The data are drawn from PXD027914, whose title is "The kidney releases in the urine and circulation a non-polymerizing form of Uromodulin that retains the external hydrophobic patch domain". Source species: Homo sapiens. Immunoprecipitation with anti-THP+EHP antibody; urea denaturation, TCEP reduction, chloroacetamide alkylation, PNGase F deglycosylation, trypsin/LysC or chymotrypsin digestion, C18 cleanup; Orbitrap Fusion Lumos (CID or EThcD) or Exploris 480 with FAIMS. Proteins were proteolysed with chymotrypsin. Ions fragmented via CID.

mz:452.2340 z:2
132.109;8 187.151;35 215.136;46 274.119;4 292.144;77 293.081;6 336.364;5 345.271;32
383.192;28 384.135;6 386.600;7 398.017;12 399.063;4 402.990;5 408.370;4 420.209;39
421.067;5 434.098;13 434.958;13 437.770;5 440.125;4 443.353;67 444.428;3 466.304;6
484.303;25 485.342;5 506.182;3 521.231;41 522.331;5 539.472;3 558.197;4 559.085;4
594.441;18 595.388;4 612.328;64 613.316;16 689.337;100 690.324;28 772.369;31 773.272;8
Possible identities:
1. TLPATQC(cam)L (98%)
Modified residues: carbamidomethylation on C7
Molecular formula: C38H66N10O13S
Theoretical neutral mass: 902.4532 Da
Precursor mass error: +0.3 ppm
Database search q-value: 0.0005
Protein: Immunoglobulin heavy constant alpha 1 (IGHA1, P01876)
Protein positions: 71-78
Organism: Homo sapiens
Residues whose order the peaks leave open: T1-L2, P3-A4, T5-Q6
Peak identities: y6 689.337, y2 292.144, b6 612.328, b2 215.136, y4 521.231, a2 187.151, b7 772.369, y2-18 274.119